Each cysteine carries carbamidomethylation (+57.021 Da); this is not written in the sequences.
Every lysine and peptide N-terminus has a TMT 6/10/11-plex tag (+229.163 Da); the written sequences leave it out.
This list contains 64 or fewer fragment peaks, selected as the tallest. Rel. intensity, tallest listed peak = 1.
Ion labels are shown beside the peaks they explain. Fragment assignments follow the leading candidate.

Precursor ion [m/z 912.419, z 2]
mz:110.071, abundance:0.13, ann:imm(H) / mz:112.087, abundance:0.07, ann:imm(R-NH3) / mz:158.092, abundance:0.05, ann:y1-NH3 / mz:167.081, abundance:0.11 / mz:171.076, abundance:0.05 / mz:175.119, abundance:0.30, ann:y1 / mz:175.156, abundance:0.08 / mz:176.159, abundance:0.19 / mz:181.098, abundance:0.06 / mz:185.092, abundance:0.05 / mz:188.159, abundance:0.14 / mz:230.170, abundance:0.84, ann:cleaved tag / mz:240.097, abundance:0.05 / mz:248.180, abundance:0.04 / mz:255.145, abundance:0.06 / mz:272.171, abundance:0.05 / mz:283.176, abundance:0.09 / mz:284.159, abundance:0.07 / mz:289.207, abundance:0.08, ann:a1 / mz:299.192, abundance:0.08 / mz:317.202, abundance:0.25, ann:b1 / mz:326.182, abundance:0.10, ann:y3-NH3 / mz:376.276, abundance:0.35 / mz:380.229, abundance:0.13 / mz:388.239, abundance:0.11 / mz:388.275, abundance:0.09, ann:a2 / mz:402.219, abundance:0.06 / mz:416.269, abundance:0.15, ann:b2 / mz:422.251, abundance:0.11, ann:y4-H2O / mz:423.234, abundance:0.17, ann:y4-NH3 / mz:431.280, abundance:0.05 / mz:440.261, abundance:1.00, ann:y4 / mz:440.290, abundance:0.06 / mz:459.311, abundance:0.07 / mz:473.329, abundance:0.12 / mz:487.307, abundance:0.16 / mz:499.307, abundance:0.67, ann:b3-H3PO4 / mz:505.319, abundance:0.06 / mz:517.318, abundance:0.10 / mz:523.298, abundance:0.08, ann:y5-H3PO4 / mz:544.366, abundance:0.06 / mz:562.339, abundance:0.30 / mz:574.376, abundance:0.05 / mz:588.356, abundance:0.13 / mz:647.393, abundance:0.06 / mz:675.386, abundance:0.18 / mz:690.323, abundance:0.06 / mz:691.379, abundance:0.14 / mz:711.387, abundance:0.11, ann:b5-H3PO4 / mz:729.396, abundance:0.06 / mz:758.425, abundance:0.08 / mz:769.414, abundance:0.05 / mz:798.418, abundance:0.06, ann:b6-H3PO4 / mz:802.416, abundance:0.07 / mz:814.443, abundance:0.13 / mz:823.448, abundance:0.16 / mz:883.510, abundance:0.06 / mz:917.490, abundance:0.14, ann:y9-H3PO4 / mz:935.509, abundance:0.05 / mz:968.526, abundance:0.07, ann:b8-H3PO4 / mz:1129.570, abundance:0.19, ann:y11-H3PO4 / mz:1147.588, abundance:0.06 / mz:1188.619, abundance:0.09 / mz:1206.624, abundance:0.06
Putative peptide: SVT[Phospho]PDSLGHT[Phospho]PPAR [highly likely, 95%]
Calculated mass: 1822.8219 Da; Explained intensity: 53%; Backbone bonds with an ion: 4 of 13; Species: Homo sapiens; Residues the ladder does not order: T3-T10, P11-A13

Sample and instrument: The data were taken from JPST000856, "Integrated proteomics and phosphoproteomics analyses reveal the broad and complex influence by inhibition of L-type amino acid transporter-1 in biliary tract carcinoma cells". The origin of the sample is Homo sapiens. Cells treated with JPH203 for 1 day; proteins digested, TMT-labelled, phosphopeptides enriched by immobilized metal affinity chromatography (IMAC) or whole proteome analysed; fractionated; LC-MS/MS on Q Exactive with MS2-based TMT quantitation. Experimental condition: strain: KKU-100; material: biliary tract cancer cells; extract: IMAC phosphopeptide enrichment. Enzyme used for proteolysis: trypsin. Spectra from Q Exactive.